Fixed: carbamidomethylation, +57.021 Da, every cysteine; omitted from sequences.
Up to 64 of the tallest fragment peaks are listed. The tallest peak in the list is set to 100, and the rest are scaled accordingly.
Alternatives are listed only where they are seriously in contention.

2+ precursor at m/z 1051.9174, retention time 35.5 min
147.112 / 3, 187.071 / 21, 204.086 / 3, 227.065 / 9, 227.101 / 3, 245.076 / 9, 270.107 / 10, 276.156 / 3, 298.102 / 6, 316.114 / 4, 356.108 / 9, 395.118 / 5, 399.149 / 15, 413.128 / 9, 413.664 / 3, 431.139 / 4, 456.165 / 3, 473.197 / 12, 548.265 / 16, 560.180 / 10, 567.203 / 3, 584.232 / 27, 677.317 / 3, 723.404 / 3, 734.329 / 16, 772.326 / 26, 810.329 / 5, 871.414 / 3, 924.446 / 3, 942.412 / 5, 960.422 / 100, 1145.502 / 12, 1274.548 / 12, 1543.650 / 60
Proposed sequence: EDEGEPGDEGQPEGEGSQEK (99%)
Modifications: none; Molecular formula: C82H123N23O42; Calculated monoisotopic mass: 2101.8196 Da; Error: +0.3 ppm; Intensity explained: 89%; Bond coverage: 10 of 19; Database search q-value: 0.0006; From protein: Transcription elongation factor A like 5 (TCEAL5, F6XD25); Protein positions: 55-74; Neutral mass: 2101.820 Da
Ion assignments: 147.112 y1 | 276.156 y2 | 548.265 y5 | 734.329 y7 | 960.422 y9 | 1145.502 y11 | 1274.548 y12 | 1543.650 y15 | 772.326 y15++ | 245.076 b2 | 431.139 b4 | 560.180 b5 | 942.412 y9-H2O | 227.065 b2-H2O | 356.108 b3-H2O | 413.128 b4-H2O | 187.071 EG internal | 227.101 EP internal | 270.107 PGD internal | 298.102 EGE-H2O internal | 316.114 EGE internal | 399.149 EPGD internal | 584.232 PGDEGQ internal

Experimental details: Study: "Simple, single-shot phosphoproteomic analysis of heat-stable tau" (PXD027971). The study covers Macaca mulatta and Rattus norvegicus. Recorded for this sample: material: dorsolateral prefrontal cortex; time: 19.5 years of age; age group: aged, low tau phosphorylation; extract: heat-stable fraction, total lysate (unenriched). For digestion, trypsin was used. Instrument of acquisition: Q Exactive.